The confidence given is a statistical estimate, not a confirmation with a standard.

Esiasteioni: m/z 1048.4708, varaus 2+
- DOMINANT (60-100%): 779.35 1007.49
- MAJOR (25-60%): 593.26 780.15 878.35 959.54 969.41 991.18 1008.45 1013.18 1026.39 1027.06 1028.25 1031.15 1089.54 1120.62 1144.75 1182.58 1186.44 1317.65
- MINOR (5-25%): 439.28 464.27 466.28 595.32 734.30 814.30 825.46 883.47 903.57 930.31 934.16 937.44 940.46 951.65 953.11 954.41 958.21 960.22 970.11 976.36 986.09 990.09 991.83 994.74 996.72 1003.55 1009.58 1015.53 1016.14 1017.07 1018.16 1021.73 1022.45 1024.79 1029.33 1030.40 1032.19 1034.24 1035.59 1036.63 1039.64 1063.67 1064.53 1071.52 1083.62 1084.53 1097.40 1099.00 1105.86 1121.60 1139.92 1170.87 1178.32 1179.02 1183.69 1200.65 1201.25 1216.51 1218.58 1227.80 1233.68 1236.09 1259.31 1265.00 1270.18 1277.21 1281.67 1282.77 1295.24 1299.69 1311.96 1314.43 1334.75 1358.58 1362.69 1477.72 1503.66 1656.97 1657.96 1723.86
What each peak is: 464.27 [y4]; 593.26 [y5]; 734.30 [b7]; 779.35 [y6]; 780.15 [y6 isotope]; 878.35 [y7]; 976.36 [b9]; 1007.49 [y8]; 1008.45 [y8 isotope]; 1039.64 [p-H2O++]; 1071.52 [b10-H2O]; 1089.54 [b10]; 1120.62 [y9]; 1121.60 [y9 isotope]; 1218.58 [b11]; 1233.68 [y10]; 1299.69 [b12-H2O]; 1317.65 [b12]; 1362.69 [y11]; 1477.72 [y12]; 1503.66 [b13]; 1723.86 [y14]
Peptide matches: {"GESVDMDELIEVWESAMR": "99%"}
Modifications: none; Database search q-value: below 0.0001; Measured neutral mass: 2094.927 Da; Order taken from the database: G1-V4, D5-M6, S15-R18

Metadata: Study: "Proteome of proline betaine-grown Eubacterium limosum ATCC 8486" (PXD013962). The sample originates from Eubacterium limosum. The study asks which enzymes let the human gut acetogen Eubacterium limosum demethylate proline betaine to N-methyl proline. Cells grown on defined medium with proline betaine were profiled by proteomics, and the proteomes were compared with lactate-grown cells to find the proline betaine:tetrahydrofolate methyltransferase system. Recorded for this sample: strain: ATCC 8486; material: cells; medium: defined medium with 50 mM proline betaine; treatment: growth substrate proline betaine. The peptides result from digestion with trypsin. The measurements were made on Orbitrap Fusion. Fragment masses are of low resolution, good to about 0.5 m/z.